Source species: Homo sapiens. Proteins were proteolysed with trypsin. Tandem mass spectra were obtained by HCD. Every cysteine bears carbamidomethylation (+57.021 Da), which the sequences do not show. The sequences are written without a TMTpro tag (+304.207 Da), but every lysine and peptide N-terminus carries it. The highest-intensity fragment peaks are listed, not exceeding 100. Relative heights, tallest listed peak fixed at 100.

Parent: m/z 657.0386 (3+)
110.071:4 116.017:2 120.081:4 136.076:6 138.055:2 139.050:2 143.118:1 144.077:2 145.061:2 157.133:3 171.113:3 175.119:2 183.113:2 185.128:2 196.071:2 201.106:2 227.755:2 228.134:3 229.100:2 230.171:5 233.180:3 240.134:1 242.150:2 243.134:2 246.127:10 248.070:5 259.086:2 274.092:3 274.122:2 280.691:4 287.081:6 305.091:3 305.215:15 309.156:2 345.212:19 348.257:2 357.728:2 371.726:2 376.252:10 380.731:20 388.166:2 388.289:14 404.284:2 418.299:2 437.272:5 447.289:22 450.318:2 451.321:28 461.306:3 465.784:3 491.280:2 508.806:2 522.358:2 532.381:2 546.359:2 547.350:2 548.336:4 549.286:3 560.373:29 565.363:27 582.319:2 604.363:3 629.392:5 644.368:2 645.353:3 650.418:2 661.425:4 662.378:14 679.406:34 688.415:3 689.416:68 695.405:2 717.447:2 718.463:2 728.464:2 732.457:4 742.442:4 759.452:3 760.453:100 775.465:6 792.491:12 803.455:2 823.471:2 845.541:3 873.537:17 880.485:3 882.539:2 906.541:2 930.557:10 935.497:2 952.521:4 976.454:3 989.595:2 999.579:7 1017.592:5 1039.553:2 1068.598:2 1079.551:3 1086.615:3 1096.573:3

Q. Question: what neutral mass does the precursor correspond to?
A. 1968.094 Da, where the mass equals 3 times (m/z − 1.00728).

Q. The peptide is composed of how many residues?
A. Residue count: 13.

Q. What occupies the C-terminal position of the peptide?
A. That is lysine (K).

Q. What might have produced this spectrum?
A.
* AALEALGSCLNNK 0.99

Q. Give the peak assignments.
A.
mz,ion
451.321,y1 +K
565.363,y2 +N
679.406,y3 +N
792.491,y4 +L
952.521,y5 +C
1039.553,y6 +S
1096.573,y7 +G
376.252,b1 +A
447.289,b2 +A
560.373,b3 +L
689.416,b4 +E
760.453,b5 +A
873.537,b6 +L
930.557,b7 +G
1017.592,b8 +S
547.350,y2-H2O
548.336,y2-NH3
662.378,y3-NH3
775.465,y4-NH3
935.497,y5-NH3
1079.551,y7-NH3
742.442,b5-H2O
999.579,b8-H2O
348.257,a1
532.381,a3
661.425,a4
732.457,a5
845.541,a6
989.595,a8
143.118,internal-LG-CO
145.061,internal-GS
157.133,internal-AL-CO
171.113,internal-LG
185.128,internal-AL
228.134,internal-LN
242.150,internal-ALG
243.134,internal-LE
246.127,internal-CL-CO
248.070,internal-SC
274.122,internal-CL
287.081,internal-GSC-H2O
305.091,internal-GSC
388.166,internal-CLN
305.215,tag ion

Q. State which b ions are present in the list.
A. b1, b2, b3, b4, b5, b6, b7 and b8.

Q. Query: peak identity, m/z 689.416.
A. Peak m/z 689.416 -> b4: the first 4 residues (AALE), charge 1+.

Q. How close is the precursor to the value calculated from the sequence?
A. The theoretical value, m/z 657.0393, yields a relative error of -1.0 ppm.